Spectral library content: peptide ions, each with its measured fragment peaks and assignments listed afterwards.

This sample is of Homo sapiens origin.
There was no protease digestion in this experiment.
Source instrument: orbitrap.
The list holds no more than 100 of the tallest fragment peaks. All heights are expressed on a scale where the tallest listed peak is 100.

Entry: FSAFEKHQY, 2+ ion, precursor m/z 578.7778
120.08 | 100 (immonium F);
207.11 | 31 (a2);
217.10 | 27 (b2-H2O);
447.20 | 23 (y3);
129.10 | 21;
231.12 | 17;
288.14 | 17 (b3-H2O);
136.08 | 15 (immonium Y);
235.11 | 14 (b2);
851.41 | 14 (y6);
595.30 | 13;
292.13 | 12 (y2-H2O);
682.33 | 12;
426.21 | 12 (y6++);
829.40 | 11 (b7-H2O);
922.45 | 11 (y7);
505.24 | 10 (y8++);
293.11 | 10 (y2-NH3);
162.09 | 10;
266.13 | 9 (int. HQ);
704.34 | 9 (y5);
110.07 | 8 (immonium H);
86.10 | 8;
84.08 | 8 (immonium K-NH3);
1009.47 | 8 (y8);
575.29 | 8 (y4);
101.07 | 7 (immonium Q);
461.73 | 7 (y7++);
975.47 | 7 (b8);
524.26 | 7;
191.12 | 7 (int. AF-CO);
182.08 | 6 (y1);
670.33 | 6;
741.36 | 6;
261.16 | 6;
310.14 | 6 (y2);
249.16 | 6;
84.04 | 5 (immonium E-H2O);
432.72 | 5;
306.15 | 5 (b3);
173.13 | 5;
412.16 | 5;
240.13 | 4;
828.40 | 4;
219.11 | 4 (int. AF);
496.73 | 3 (y8-NH3++);
417.69 | 3 (y6-NH3++);
213.05 | 3;
159.08 | 3 (int. SA);
497.25 | 3;
1138.52 | 3;
453.21 | 3 (b4);
394.22 | 3 (int. KHQ);
687.30 | 3;
284.14 | 3;
277.12 | 3 (int. FE);
359.18 | 2;
159.09 | 2;
395.20 | 2 (int. EKH);
247.11 | 2;
880.41 | 2;
905.41 | 2 (y7-NH3);
834.38 | 2 (y6-NH3);
165.06 | 2;
371.19 | 2;
377.19 | 2 (int. EKH-H2O);
155.09 | 2;
205.10 | 2;
686.33 | 2 (y5-H2O);
712.42 | 2;
249.10 | 2;
315.67 | 2;
201.12 | 2;
630.34 | 2;
430.17 | 2 (y3-NH3);
412.23 | 2;
414.71 | 2;
559.30 | 2;
816.40 | 2;
425.22 | 2 (a4);
840.50 | 2;
992.43 | 2;
189.10 | 2;
261.12 | 2;
423.71 | 2;
277.15 | 2;
811.38 | 2;
102.06 | 2 (immonium E);
380.20 | 2;
357.07 | 2;
523.27 | 2 (int. EKHQ);
582.25 | 2 (b5);
213.03 | 1;
226.12 | 1;
802.72 | 1;
542.28 | 1;
585.31 | 1;
243.11 | 1;
506.23 | 1;
759.38 | 1
Estimated confidence: 0.99

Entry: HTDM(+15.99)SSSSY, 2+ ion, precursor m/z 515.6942
129.10 | 100;
84.08 | 79;
226.16 | 45;
182.08 | 28 (y1);
244.17 | 24;
136.08 | 17 (immonium Y);
323.21 | 16;
269.11 | 13 (y2);
141.10 | 13;
165.06 | 12;
110.07 | 11 (immonium H);
169.10 | 9;
320.13 | 8;
199.11 | 8;
753.48 | 7;
297.19 | 7;
497.31 | 6;
147.11 | 5;
744.48 | 5;
588.21 | 5 (b5);
631.90 | 5;
501.18 | 5 (b4);
414.23 | 5;
394.24 | 5;
239.11 | 5 (b2);
657.39 | 4;
279.18 | 4;
744.26 | 4 (b7-H2O);
227.10 | 4;
329.12 | 4 (b6-H2O++);
129.07 | 4;
251.10 | 4 (y2-H2O);
101.11 | 4;
1083.66 | 4;
639.22 | 4;
425.29 | 3;
570.20 | 3 (b5-H2O);
354.25 | 3;
657.23 | 3 (b6-H2O);
315.12 | 3;
570.61 | 3;
549.30 | 3;
599.87 | 3;
223.11 | 3;
130.09 | 3;
622.89 | 3;
354.14 | 3 (b3);
726.25 | 3;
84.05 | 3;
679.41 | 3;
857.51 | 3;
175.07 | 3;
147.08 | 3;
157.06 | 3;
524.32 | 3;
838.52 | 2;
257.20 | 2;
653.07 | 2;
762.28 | 2 (b7);
376.24 | 2;
675.23 | 2 (b6);
377.22 | 2;
680.27 | 2;
500.30 | 2;
280.61 | 2;
240.14 | 2;
831.28 | 2 (b8-H2O);
735.46 | 2;
322.17 | 2;
673.41 | 2;
593.23 | 2;
491.30 | 2;
354.62 | 2;
577.70 | 2;
361.26 | 2;
564.35 | 2;
662.26 | 2;
200.14 | 2;
116.07 | 2;
285.60 | 2 (b5-H2O++);
99.09 | 2;
262.16 | 2;
774.45 | 2;
848.51 | 2;
640.91 | 2;
749.28 | 2;
139.05 | 2;
501.02 | 2;
541.34 | 2;
209.13 | 2;
205.10 | 2;
452.25 | 2;
115.09 | 2;
213.13 | 2;
590.86 | 2;
619.39 | 2;
84.04 | 2;
677.40 | 2;
72.08 | 2;
803.30 | 2
Estimated confidence: 0.99